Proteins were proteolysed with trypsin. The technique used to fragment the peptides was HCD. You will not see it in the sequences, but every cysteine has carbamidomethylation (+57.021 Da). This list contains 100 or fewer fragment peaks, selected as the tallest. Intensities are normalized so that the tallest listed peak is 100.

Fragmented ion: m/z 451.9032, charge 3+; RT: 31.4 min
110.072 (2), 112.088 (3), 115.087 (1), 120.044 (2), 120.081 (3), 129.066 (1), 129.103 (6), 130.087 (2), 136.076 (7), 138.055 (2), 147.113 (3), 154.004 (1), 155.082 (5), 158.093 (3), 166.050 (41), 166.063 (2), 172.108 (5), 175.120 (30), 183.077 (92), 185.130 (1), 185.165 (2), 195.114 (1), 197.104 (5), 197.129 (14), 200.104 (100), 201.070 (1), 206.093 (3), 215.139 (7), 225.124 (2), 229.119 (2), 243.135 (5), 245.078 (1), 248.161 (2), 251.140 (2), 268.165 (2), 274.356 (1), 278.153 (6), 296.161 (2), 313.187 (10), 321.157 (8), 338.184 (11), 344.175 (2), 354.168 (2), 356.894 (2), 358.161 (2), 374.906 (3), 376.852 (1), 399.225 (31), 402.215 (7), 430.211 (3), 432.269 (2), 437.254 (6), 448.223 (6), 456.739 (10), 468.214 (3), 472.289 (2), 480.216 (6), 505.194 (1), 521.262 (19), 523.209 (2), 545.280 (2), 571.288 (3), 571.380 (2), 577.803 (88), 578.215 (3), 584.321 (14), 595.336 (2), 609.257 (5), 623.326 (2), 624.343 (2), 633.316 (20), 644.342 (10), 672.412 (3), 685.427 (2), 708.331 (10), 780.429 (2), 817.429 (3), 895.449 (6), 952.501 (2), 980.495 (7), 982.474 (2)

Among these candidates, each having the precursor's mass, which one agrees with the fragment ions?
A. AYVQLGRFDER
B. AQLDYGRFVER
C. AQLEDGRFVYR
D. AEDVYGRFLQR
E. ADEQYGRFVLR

(C)

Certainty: 0.99
What each peak is: Imm-R-NH3 = 112.088, Imm-F = 120.081, Imm-Y = 136.076, y1-NH3 = 158.093, a2 = 172.108, y1 = 175.120, b2-NH3 = 183.077, b2 = 200.104, internal LE-CO = 215.139, internal LE-H2O = 225.124, internal LE = 243.135, internal ED = 245.078, b3-NH3 = 296.161, b3 = 313.187, y2-NH3 = 321.157, y2 = 338.184, internal LED = 358.161, y6(2+) = 399.225, y3 = 437.254, y7-NH3(2+) = 448.223, y7(2+) = 456.739, y8(2+) = 521.262, y9(2+) = 577.803, y4 = 584.321, y10-NH3(2+) = 633.316, y7-NH3 = 895.449